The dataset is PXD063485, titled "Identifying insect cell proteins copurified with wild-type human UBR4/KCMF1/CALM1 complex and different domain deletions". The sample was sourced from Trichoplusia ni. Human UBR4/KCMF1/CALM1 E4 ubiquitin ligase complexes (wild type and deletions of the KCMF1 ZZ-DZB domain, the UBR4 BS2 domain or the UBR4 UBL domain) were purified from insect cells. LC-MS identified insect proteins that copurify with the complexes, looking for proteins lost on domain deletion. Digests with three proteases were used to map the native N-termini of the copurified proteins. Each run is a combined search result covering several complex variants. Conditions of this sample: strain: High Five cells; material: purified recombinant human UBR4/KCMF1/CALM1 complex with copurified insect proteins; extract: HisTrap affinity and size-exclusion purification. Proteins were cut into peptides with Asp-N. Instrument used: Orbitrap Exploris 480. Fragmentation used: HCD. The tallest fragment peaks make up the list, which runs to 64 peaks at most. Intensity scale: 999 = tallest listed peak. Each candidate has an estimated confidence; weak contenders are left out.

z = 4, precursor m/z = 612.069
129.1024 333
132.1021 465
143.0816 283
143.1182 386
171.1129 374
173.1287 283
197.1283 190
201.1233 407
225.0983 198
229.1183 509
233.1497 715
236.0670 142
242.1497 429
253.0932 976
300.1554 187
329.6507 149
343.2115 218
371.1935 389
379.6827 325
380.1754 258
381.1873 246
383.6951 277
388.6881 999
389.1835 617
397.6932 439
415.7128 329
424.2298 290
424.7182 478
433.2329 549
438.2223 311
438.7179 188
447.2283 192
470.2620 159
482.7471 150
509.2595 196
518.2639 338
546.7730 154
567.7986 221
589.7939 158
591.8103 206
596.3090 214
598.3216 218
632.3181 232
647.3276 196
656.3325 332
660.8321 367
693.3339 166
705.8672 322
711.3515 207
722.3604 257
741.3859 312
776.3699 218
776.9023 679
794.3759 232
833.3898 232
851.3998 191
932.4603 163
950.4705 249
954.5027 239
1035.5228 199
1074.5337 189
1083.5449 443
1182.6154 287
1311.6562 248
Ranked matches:
* DHKPTNTVAAVEVENNKHVETL: fairly high
Modified residues: none | Share of listed intensity explained: 70% | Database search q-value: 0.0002 | Stretches of unproven order: D1-H2, P4-N6, N15-K17, H18-E20
Assignments:
ion	m/z
y1	132.1021
AA internal	143.0816
VA-CO internal	143.1182
VA internal	171.1129
TV-CO internal	173.1287
TV internal	201.1233
a2	225.0983
VE internal	229.1183
y2	233.1497
VAA internal	242.1497
b2	253.0932
AVE internal	300.1554
AAVE internal	371.1935
b3	381.1873
b7-H2O(2+)	388.6881
b7-NH3(2+)	389.1835
b7(2+)	397.6932
b8-H2O(2+)	438.2223
b8-NH3(2+)	438.7179
b8(2+)	447.2283
b9(2+)	482.7471
b10-H2O(2+)	509.2595
b10(2+)	518.2639
b11(2+)	567.7986
y10(2+)	591.8103
y5	598.3216
b12(2+)	632.3181
y11-H2O(2+)	647.3276
y11(2+)	656.3325
b6	693.3339
y12(2+)	705.8672
y13(2+)	741.3859
b7-H2O	776.3699
y14(2+)	776.9023
b7	794.3759
y8	954.5027
b10	1035.5228
y9	1083.5449
y10	1182.6154
y11	1311.6562